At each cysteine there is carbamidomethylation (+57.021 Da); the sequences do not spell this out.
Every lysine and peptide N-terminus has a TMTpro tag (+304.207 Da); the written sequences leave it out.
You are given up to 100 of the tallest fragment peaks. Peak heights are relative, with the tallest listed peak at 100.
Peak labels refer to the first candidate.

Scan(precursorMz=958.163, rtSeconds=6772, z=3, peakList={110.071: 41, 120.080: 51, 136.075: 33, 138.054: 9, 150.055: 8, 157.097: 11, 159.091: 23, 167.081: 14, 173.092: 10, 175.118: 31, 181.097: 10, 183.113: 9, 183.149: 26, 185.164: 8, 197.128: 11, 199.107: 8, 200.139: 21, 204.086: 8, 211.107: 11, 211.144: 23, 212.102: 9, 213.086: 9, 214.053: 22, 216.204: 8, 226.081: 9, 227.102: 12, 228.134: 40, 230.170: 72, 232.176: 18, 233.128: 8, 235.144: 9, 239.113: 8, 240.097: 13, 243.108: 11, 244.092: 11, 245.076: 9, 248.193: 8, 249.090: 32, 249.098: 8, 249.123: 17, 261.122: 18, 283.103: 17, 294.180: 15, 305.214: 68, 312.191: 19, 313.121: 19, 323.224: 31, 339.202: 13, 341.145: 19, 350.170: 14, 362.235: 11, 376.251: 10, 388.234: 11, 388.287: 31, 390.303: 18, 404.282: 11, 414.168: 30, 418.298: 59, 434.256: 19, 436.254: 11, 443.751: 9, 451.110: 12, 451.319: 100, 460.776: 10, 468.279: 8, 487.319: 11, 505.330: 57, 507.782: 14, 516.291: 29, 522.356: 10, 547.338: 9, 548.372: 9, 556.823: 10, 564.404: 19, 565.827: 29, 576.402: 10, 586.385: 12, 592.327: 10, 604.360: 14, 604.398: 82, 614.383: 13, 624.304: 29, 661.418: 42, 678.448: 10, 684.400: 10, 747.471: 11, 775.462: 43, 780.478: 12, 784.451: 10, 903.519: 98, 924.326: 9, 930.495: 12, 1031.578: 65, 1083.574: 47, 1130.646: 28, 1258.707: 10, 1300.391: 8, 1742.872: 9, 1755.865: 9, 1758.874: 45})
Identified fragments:
y2 +M(+15.99)F 313.121
y3 +T 414.168
y5 +PI 624.304
b1 +L 418.298
b2 +S 505.330
b3 +V 604.398
b4 +G 661.418
b5 +N 775.462
b6 +Q 903.519
b7 +Q 1031.578
b8 +V 1130.646
b9 +Q 1258.707
y2-CH4SO 249.123
y3-CH4SO 350.170
b2-H2O 487.319
b3-H2O 586.385
a1 390.303
a3 576.402
a5 747.471
int PIT-H2O 294.180
int PIT 312.191
immonium F 120.080
immonium Y 136.075
intact tag 305.214
Top candidate: LSVGNQQVQVGVVQYSEEPITM(+15.99)F, very strong, 99%
Theoretical neutral mass: 2871.4649 Da
Precursor neutral mass: 2871.467 Da
Cleavage: one end was not made by the enzyme

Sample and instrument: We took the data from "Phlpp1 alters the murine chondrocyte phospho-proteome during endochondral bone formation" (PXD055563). The sample is from Mus musculus. Cell lysis in SDS/TEAB, S-trap trypsin digestion, TMTpro labelling, basic pH fractionation into 12 concatenated fractions; part analysed as total proteome, rest Fe-NTA phosphopeptide enriched; nanoLC C18 120 min gradient, Orbitrap Eclipse DDA. Experimental condition: material: chondrocytes; extract: total protein (unenriched); fraction: 02. Digest: trypsin.